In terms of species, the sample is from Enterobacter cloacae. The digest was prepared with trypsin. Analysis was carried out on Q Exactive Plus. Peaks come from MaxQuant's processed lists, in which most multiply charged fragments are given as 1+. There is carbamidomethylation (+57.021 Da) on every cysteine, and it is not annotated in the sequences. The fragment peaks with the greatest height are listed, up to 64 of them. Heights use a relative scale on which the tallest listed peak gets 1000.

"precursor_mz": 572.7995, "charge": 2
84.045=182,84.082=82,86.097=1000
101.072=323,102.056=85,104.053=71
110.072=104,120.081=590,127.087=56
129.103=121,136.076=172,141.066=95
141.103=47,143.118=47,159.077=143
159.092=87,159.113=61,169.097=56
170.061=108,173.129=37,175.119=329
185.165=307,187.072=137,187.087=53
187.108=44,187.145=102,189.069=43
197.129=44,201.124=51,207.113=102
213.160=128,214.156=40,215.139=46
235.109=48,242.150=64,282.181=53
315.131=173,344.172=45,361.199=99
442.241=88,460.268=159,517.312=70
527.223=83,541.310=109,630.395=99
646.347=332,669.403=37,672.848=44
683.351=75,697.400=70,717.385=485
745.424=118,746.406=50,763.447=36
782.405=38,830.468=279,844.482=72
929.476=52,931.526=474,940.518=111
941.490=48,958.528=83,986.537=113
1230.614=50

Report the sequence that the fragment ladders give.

The precursor's neutral mass is 1143.584 Da, given m/z 572.7995 and charge 2+.

The y series goes from the C-terminus, and its starting value is water plus a proton (19.018):
y1 175.119: +156.101 = R
y2 361.199: +186.080 = W
y3 460.268: +99.069 = V
y4 646.347: +186.079 = W
y5 717.385: +71.038 = A
y6 830.468: +113.083 = L/I
y7 958.528: +128.060 = Q
From the end of the y ladder to the whole peptide (MH+): 186.06 = a gap consistent with W, or A + D, or E + G

For the b series, read from the N-terminus and start from a proton (1.007):
b? 187.072: +186.065 = a gap consistent with W, or A + D, or E + G
b? 315.131: +128.059 = Q

Result: <186.065>QLAWVWR, incomplete where a mass is shown. L is written for L/I.

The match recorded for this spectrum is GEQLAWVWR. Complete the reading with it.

GE weighs 186.064, for the gap of 186.065.
The peptide's calculated mass is 1143.583 Da.

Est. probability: 0.99
Fragment annotation: imm E-H2O = 84.045, imm L/I = 86.097, imm Q = 101.072, imm E = 102.056, a2 = 159.077, imm W = 159.092, y1 = 175.119, b2 = 187.072, b3 = 315.131, y2-NH3 = 344.172, y2 = 361.199, y3 = 460.268, y4 = 646.347, y5 = 717.385, y6 = 830.468, y7 = 958.528